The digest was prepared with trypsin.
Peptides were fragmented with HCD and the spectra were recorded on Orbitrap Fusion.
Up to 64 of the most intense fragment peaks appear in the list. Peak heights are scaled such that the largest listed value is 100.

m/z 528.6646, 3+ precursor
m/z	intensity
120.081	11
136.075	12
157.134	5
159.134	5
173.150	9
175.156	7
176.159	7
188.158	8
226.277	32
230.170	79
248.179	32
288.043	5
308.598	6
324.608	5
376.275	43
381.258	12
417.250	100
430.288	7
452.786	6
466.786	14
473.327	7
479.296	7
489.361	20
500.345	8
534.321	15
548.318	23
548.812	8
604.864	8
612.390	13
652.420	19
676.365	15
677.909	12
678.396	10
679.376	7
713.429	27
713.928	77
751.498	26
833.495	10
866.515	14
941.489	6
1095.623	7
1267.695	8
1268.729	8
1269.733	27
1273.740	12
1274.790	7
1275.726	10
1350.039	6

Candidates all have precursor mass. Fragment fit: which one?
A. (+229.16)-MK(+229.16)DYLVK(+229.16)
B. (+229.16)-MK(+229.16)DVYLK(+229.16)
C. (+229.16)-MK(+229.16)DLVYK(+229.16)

The answer is B, (+229.16)-MK(+229.16)DVYLK(+229.16). b and y ions matched: 7 for A, 12 for B and 7 for C.

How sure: confident, 99%
Fragment ions:
376.275 y1
489.361 y2
652.420 y3
751.498 y4
866.515 y5
612.390 y6(2+)
833.495 b3
417.250 b3(2+)
466.786 b4(2+)
1095.623 b5
548.318 b5(2+)
604.864 b6(2+)
136.075 imm Y
230.170 whole tag